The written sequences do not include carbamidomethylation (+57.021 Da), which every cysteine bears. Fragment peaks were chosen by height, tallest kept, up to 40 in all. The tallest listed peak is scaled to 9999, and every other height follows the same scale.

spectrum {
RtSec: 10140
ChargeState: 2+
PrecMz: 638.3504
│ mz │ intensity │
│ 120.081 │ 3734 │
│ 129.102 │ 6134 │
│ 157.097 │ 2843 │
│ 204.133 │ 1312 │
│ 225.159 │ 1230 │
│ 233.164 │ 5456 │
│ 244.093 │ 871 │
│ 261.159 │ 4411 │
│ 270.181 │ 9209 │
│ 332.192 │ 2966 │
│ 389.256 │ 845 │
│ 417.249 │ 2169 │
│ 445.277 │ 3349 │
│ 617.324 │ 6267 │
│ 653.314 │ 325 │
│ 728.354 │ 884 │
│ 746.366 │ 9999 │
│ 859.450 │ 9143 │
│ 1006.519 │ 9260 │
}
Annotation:
m/z 204.133: y2
m/z 332.192: y4
m/z 445.277: y5
m/z 617.324: y7
m/z 746.366: y8
m/z 859.450: y9
m/z 1006.519: y10
m/z 157.097: b2
m/z 270.181: b3
m/z 417.249: b4
m/z 728.354: y8-H2O
m/z 129.102: a2
m/z 389.256: a4
m/z 233.164: int(IF-CO)
m/z 261.159: int(IF)
m/z 120.081: F immonium
Likeliest peptide: GVIFLEGDLGAGK (prob. 0.99)
Share of listed intensity explained: 97%
Backbone bonds with an ion: 8 of 12
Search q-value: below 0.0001

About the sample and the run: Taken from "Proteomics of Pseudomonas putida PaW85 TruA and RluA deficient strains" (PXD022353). Sample species: Pseudomonas putida KT2440. Conditions of this sample: strain: PaW85 (KT2440 isogenic); material: whole cells; genotype: wild type; medium: M9 glucose + casamino acids; time: mid-log phase. The digestion used trypsin. Acquisition was done on LTQ Orbitrap XL.